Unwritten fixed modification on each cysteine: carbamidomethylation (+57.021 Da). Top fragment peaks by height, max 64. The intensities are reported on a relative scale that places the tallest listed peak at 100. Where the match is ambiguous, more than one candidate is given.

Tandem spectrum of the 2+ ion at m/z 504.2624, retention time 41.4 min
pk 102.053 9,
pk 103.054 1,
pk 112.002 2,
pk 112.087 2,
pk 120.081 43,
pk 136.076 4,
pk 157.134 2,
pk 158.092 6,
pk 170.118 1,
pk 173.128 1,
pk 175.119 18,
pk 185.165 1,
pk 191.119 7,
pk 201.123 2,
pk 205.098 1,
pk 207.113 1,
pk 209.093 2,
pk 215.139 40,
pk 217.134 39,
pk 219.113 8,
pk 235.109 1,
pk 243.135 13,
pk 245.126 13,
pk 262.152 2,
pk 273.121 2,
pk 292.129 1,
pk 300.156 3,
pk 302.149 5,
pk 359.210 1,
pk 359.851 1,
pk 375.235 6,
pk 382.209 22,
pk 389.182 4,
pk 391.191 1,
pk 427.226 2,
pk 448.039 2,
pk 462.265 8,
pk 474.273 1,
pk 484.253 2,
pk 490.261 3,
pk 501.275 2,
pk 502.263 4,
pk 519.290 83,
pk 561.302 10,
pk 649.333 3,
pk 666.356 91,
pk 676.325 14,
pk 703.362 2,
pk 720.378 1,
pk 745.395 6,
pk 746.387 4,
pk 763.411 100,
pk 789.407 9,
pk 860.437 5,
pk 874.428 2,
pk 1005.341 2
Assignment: FALDAVTDR
Match confidence: very strong, 99%
Runners-up: none in contention
Mods: none
Formula: C44H70N12O15
Monoisotopic mass: 1006.5084 Da
Mass error: +1.9 ppm
Matched intensity: 21%
Backbone bonds with an ion: 7 of 8
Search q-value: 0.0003
Source protein: (Fe-S)-binding protein (TPE_1245, S5ZU81)
Order not fixed by the main ion series: T7-D8
Annotated peaks:
pk 102.053 9 (?),
pk 103.054 1 (?),
pk 112.002 2 (?),
pk 112.087 2 (immonium R-NH3),
pk 120.081 43 (immonium F),
pk 136.076 4 (?),
pk 157.134 2 (?),
pk 158.092 6 (y1-NH3),
pk 170.118 1 (?),
pk 173.128 1 (?),
pk 175.119 18 (y1),
pk 185.165 1 (?),
pk 191.119 7 (a2),
pk 201.123 2 (?),
pk 205.098 1 (?),
pk 207.113 1 (?),
pk 209.093 2 (?),
pk 215.139 40 (?),
pk 217.134 39 (?),
pk 219.113 8 (b2),
pk 235.109 1 (?),
pk 243.135 13 (?),
pk 245.126 13 (?),
pk 262.152 2 (?),
pk 273.121 2 (y2-NH3),
pk 292.129 1 (?),
pk 300.156 3 (internal ALD),
pk 302.149 5 (?),
pk 359.210 1 (?),
pk 359.851 1 (?),
pk 375.235 6 (?),
pk 382.209 22 (?),
pk 389.182 4 (?),
pk 391.191 1 (y3),
pk 427.226 2 (?),
pk 448.039 2 (?),
pk 462.265 8 (?),
pk 474.273 1 (?),
pk 484.253 2 (?),
pk 490.261 3 (y4),
pk 501.275 2 (?),
pk 502.263 4 (?),
pk 519.290 83 (?),
pk 561.302 10 (y5),
pk 649.333 3 (?),
pk 666.356 91 (?),
pk 676.325 14 (y6),
pk 703.362 2 (?),
pk 720.378 1 (?),
pk 745.395 6 (?),
pk 746.387 4 (?),
pk 763.411 100 (?),
pk 789.407 9 (y7),
pk 860.437 5 (y8),
pk 874.428 2 (?),
pk 1005.341 2 (?)
Probable co-eluting peptide: IEPFGSLSR [z=2] - 243.135 b2 | 262.152 y2 | 375.235 y3 | 462.265 y4 | 519.290 y5 | 666.356 y6 | 763.411 y7

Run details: Conditions of this sample: organism: Treponema pedis; material: cell pellet. enzyme=trypsin. The mass spectrometer was Q Exactive.